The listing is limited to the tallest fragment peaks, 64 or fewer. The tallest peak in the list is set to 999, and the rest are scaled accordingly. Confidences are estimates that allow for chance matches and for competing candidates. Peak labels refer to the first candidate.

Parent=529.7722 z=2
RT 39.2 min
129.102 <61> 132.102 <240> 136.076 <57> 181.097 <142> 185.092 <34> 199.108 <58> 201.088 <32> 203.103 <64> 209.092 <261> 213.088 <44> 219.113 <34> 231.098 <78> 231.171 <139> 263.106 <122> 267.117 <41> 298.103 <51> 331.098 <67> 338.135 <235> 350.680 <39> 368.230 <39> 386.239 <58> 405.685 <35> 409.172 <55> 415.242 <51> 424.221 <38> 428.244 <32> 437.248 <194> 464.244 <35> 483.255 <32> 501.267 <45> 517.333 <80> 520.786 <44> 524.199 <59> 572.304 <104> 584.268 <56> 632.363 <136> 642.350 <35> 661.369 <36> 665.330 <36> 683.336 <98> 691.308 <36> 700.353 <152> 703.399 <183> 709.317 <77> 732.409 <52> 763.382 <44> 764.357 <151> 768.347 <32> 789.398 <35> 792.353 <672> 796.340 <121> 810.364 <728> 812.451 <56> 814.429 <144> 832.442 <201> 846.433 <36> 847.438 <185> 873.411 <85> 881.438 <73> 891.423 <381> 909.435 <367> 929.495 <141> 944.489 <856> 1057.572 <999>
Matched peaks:
132.10  y1
199.11  a2
209.09  b2-H2O
231.17  y2
338.14  b3-H2O
386.24  int KGTV
405.69  b8-H2O++
409.17  b4-H2O
517.33  y5
524.20  b5-H2O
632.36  y6
703.40  y7
709.32  b7-H2O
810.36  b8-H2O
814.43  y8-H2O
832.44  y8
909.44  b9-H2O
929.50  y9
Peptide matches:
* EPEADKGTVL | confident, 99%
Mods: none
Precursor mass error: +0.7 ppm
Bond coverage: 7 of 9
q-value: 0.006
Neutral mass: 1057.530 Da

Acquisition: Organism: Homo sapiens. Sample details: material: primary tumor tissue (rectum); clinical group: rectum adenocarcinoma; extract: HLA class I peptides (W6/32 immunoprecipitation). No enzymatic digestion preceded the measurement of these peptides. The instrument was Orbitrap Ascend.